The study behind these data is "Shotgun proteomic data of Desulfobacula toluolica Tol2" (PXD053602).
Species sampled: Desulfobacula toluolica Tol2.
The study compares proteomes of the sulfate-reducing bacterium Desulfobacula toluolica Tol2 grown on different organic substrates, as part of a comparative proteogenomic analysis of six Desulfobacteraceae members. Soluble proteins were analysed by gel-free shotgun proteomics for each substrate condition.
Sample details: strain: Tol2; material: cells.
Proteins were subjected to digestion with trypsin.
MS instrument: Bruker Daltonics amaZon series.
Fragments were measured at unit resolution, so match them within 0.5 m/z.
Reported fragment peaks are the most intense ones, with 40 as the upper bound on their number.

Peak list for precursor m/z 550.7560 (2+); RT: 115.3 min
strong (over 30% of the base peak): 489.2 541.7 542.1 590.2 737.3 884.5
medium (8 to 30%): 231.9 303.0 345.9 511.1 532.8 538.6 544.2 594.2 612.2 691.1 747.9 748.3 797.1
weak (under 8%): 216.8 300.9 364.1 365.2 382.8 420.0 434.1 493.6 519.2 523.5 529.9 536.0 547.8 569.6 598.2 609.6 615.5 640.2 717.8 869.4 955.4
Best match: DTFFTWAGR, probability 0.99
Formula: C52H69N13O14
Error: -10.2 ppm
Explained intensity: 61%
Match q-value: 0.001
Taxon: Desulfobacula toluolica
Neutral mass: 1099.497 Da
Peak identities:
- y2, 231.9
- y3, 303.0
- b3-H2O, 345.9
- b3, 364.1
- y4, 489.2
- b4, 511.1
- precursor-H2O(2+), 541.7
- y5, 590.2
- b5-H2O, 594.2
- b5, 612.2
- y6, 737.3
- b7, 869.4
- y7, 884.5